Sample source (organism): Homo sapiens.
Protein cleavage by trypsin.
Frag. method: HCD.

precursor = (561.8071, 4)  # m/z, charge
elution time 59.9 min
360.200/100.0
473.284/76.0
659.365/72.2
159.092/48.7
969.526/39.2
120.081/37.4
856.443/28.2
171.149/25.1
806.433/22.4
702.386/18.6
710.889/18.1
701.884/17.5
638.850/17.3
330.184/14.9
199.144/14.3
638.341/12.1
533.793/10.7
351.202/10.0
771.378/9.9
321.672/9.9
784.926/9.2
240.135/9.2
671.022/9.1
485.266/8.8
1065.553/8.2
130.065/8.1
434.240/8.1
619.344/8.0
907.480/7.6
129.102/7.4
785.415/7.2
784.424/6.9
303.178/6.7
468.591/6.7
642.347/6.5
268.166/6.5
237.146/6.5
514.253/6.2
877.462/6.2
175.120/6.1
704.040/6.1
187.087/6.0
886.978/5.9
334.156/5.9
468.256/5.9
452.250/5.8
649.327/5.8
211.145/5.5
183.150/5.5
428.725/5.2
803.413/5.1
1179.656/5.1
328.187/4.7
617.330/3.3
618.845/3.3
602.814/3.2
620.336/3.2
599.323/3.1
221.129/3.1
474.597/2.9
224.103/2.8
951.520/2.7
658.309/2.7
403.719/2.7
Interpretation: VVEKPSTDLPLGTTFWLGQR
Confidence: 0.99
PTMs: none
Protein match: Protein kinase C-binding protein NELL2 (NELL2, Q99435)
Position in protein: 175-194
Measured neutral mass: 2243.199 Da
What each peak is:
- y3, 360.200
- y4, 473.284
- y5, 659.365
- W immonium, 159.092
- b9, 969.526
- F immonium, 120.081
- b8, 856.443
- a2, 171.149
- y6, 806.433
- b14-18^2, 710.889
- y5^2, 330.184
- b2, 199.144
- y11^2, 638.341
- b10^2, 533.793
- y5-17^2, 321.672
- b15-18^2 isotope, 784.926
- b9^2, 485.266
- y9, 1065.553
- y7, 907.480
- b15-18^2, 784.424
- y2, 303.178
- b5-18^2, 268.166
- y4^2, 237.146
- internal PSTDL, 514.253
- b16-18^2, 877.462
- y1, 175.120
- internal FW, 334.156
- internal LP, 211.145
- internal LP-28, 183.150
- b8^2, 428.725
- b11, 1179.656
- b3, 328.187
- internal PLGTTF, 617.330
- b12^2, 618.845
- b9-18, 951.520
- y6^2, 403.719